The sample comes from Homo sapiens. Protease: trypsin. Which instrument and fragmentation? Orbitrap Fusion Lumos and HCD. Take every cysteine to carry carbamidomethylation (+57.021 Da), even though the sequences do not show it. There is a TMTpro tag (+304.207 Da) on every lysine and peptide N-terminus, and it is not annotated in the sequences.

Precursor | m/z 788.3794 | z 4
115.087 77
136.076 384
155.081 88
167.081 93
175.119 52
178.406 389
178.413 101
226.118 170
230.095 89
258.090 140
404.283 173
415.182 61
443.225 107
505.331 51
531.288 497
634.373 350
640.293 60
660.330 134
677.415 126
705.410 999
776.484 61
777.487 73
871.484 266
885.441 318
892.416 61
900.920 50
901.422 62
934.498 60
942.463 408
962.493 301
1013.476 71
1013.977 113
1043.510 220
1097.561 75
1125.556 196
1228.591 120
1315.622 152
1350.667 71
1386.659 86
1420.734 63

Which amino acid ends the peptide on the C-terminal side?
R, arginine.

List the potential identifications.
1. VTEAPCYPGAPSTEASGQTGPQEPTSAR - almost certain, 99%

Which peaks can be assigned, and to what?
175.119 = y1, 531.288 = y5, 660.330 = y6, 885.441 = y8, 443.225 = y8++, 942.463 = y9, 1043.510 = y10, 1228.591 = y12, 1315.622 = y13, 1386.659 = y14, 900.920 = y18++, 1013.476 = y21++, 404.283 = b1, 505.331 = b2, 634.373 = b3, 705.410 = b4, 962.493 = b6, 1125.556 = b7, 1350.667 = b10, 892.416 = y18-NH3++, 677.415 = a4, 934.498 = a6, 1097.561 = a7, 155.081 = int. PG, 226.118 = int. PQ, 230.095 = int. PC-CO, 258.090 = int. PC, 415.182 = int. PSTE, 640.293 = int. PQEPTS, 136.076 = imm Y, 901.422 = y18++ iso1, 1013.977 = y21++ iso1

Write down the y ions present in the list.
y1, y5, y6, y8, y9, y10, y12, y13, y14, y18 and y21.

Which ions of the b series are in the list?
b1, b2, b3, b4, b6, b7 and b10.

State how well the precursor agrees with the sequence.
That is an error of -0.4 ppm, since the calculated m/z is 788.3797.